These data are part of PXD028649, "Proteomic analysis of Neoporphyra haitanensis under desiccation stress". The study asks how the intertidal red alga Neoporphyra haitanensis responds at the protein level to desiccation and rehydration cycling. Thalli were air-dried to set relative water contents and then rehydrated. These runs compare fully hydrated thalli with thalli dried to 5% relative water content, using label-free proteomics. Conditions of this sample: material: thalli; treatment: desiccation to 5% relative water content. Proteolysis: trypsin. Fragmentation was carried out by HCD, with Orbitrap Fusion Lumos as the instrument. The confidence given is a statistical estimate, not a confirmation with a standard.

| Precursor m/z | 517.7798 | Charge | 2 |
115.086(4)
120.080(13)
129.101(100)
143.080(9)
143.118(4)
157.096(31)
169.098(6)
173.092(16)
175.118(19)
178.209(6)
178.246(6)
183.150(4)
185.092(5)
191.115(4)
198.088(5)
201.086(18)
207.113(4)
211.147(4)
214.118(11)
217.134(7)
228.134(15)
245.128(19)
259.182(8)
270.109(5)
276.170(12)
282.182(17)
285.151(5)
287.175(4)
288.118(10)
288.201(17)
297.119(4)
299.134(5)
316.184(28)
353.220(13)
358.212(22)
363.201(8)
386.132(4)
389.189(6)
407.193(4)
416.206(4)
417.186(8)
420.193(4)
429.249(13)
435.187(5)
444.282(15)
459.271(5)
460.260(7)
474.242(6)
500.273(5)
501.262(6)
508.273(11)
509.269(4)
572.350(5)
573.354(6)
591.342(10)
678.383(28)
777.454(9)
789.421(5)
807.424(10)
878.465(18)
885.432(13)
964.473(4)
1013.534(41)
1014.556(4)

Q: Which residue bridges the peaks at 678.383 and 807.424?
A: Spacing 129.041 -> glutamate (E), residue mass 129.043.

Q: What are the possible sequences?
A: GVAESFKPSL
Estimated confidence: near certain, 99%
Close rivals: nothing close

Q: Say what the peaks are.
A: 120.080: imm(F); 129.101: a2; 157.096: b2; 173.092: int. AE-28; 185.092: int. PS; 201.086: int. AE; 228.134: b3; 270.109: int. AES-18; 276.170: int. FK; 287.175: y5-18^2; 288.118: int. AES; 316.184: y3; 363.201: int. SFK; 435.187: int. AESF; 444.282: y4; 509.269: precursor-17^2; 591.342: y5; 678.383: y6; 789.421: y7-18; 807.424: y7; 878.465: y8; 885.432: b9-18